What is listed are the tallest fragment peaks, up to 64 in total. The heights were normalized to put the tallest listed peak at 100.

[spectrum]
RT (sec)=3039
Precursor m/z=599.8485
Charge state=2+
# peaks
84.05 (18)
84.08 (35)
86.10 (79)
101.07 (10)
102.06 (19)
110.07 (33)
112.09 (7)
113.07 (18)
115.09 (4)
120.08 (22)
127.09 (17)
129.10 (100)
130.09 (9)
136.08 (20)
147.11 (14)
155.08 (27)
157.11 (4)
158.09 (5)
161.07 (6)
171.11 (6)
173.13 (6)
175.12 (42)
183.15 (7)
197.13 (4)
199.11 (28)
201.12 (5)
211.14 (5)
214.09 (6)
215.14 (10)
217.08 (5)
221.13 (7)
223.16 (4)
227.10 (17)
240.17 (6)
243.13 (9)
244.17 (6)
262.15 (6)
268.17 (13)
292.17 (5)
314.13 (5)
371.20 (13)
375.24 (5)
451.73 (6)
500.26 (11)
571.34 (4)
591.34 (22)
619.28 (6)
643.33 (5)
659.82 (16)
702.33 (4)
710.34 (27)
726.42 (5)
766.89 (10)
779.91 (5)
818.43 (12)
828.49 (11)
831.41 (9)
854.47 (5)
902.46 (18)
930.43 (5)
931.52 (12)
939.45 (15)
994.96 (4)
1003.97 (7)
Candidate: RVDLLEQVAR (90%)
Calculated mass: 1197.6830 Da
Matched intensity: 27%
Cleavages seen: 4 of 9
Matched peaks: 86.10 = imm. L/I, 175.12 = y(1), 591.34 = prec-NH3^2+, 102.06 = imm. E, 84.05 = imm. E-H2O, 371.20 = b(3), 828.49 = y(7), 101.07 = imm. Q, 112.09 = imm. R-NH3, 158.09 = y(1)-NH3, 854.47 = b(7), 726.42 = b(6), 157.11 = y(1)-H2O

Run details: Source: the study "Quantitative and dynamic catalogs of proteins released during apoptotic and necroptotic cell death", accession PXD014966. The sample was sourced from Homo sapiens. Recorded for this sample: treatment: vehicle (DMSO); time: 7 h; method: label-free. Digestion: trypsin. Fragmentation used: HCD.